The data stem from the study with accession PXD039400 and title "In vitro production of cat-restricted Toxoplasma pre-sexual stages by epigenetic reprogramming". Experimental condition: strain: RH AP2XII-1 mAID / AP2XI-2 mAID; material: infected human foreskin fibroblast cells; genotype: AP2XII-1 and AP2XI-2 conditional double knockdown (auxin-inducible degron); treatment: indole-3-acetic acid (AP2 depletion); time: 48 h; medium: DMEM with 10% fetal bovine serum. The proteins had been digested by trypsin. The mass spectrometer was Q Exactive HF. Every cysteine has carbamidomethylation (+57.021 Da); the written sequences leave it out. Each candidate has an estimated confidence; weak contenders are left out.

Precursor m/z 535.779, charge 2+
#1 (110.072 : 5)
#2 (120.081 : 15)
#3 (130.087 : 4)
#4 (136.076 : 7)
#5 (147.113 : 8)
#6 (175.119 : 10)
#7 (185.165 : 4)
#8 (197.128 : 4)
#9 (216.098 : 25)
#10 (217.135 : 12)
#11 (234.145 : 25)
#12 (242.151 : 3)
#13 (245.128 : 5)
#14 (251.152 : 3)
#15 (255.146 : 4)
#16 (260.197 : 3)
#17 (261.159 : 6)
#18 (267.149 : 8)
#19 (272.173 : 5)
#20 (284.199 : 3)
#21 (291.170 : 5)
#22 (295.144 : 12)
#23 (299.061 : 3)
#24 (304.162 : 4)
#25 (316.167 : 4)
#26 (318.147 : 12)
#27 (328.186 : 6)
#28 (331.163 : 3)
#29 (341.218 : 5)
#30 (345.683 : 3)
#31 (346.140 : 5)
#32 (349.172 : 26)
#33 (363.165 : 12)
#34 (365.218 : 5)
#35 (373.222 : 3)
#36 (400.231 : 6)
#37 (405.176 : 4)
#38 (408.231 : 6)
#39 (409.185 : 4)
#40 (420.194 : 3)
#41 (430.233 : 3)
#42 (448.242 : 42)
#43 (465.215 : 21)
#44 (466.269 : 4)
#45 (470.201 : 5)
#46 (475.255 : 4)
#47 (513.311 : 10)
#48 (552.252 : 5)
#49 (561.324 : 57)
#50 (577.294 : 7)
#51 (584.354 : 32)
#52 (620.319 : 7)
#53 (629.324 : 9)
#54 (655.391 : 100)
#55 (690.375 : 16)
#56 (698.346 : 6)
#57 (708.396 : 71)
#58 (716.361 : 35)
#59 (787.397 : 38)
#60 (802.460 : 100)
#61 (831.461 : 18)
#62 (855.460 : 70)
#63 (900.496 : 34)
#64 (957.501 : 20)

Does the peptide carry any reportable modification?
No, nothing to report.

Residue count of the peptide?
Peptide length = 9 residues.

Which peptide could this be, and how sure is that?
TNFFIVDSK
Chance of being right: 99%

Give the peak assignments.
120.081 → imm(F)
130.087 → y1-NH3
147.113 → y1
216.098 → b2
234.145 → y2
328.186 → int. IVD
331.163 → y3-H2O
346.140 → b3-NH3
349.172 → y3
363.165 → b3
408.231 → int. FFI
409.185 → int. NFF
430.233 → y4-H2O
448.242 → y4
475.255 → int. FIVD
561.324 → y5
690.375 → y6-H2O
708.396 → y6
855.460 → y7

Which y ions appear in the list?
y1, y2, y3, y4, y5, y6 and y7.

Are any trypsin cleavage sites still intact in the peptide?
Zero missed sites.

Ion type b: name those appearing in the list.
b2 and b3.